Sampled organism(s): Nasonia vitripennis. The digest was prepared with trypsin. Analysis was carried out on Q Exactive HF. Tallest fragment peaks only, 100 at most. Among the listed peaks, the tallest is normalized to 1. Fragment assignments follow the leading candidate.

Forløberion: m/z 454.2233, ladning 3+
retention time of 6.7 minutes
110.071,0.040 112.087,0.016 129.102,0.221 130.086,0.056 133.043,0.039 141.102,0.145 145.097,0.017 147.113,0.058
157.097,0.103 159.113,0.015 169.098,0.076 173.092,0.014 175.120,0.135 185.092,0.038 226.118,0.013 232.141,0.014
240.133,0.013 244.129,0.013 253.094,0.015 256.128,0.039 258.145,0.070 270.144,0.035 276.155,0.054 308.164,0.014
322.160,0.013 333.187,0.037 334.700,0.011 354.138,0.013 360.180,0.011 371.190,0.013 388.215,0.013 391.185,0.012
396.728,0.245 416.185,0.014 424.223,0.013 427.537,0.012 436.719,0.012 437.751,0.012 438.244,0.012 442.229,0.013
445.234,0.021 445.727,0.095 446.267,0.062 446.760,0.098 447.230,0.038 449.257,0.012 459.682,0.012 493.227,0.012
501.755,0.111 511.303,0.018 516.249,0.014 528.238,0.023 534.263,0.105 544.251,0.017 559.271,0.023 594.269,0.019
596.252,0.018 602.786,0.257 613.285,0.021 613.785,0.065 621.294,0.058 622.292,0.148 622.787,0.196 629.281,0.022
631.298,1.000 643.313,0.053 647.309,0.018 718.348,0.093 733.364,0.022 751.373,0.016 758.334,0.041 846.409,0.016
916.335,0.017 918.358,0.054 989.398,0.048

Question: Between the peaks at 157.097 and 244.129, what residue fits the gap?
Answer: The residue matching the gap of 87.032 is serine (S), residue mass 87.032.

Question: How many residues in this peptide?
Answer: A total of 13 residues.

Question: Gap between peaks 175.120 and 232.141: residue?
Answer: Measured gap 57.021 versus residue mass 57.021: a match to glycine (G).

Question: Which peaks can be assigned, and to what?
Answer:
y1 +R	175.120
y2 +G	232.141
y3 +T	333.187
y4 +N	447.230
y5 +S	534.263
y6 +S	621.294
y7 +P	718.348
y8 +Q	846.409
y9++ +R	501.755
y10++ +D	559.271
y11++ +S	602.786
y12++ +G	631.298
b2 +VG	157.097
b3 +S	244.129
b6 +DRQ	643.313
b6++	322.160
y5-H2O	516.249
y11-NH3++	594.269
y12-H2O++	622.292
y12-NH3++	622.787
b3-H2O	226.118
a2	129.102
PS internal	185.092
GSDR internal	416.185
imm. R-NH3	112.087

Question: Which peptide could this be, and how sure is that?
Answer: VGSDRQPSSNTGR - 99%